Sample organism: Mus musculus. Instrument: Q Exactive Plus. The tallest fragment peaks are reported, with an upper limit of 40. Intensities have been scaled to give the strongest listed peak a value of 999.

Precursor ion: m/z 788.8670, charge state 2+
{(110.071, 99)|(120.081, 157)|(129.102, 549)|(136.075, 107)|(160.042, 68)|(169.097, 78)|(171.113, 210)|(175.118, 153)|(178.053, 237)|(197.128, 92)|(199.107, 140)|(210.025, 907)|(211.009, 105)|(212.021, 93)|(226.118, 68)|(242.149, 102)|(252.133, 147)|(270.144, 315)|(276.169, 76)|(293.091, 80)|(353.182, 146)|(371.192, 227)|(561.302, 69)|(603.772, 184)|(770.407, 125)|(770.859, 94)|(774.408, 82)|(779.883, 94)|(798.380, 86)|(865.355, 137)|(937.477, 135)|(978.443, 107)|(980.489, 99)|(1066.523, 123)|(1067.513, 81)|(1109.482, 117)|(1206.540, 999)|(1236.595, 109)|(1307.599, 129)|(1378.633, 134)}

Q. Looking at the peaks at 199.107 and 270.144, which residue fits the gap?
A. Gap: 71.037 | Match: alanine (A) | Residue mass: 71.037

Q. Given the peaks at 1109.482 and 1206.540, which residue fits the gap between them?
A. That is a gap of 97.058, so it matches proline (P) (residue mass 97.053).

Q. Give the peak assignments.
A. 175.118 is y_1; 865.355 is y_6; 978.443 is y_7; 1109.482 is y_8; 1206.540 is y_9; 603.772 is y_9++; 1307.599 is y_10; 1378.633 is y_11; 199.107 is b_2; 270.144 is b_3; 371.192 is b_4; 252.133 is b_3-H2O; 353.182 is b_4-H2O; 171.113 is a_2; 242.149 is a_3; 169.097 is internal-PA

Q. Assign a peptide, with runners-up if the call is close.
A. TPATPMIQC(+57.02)ELC(+57.02)R - 99%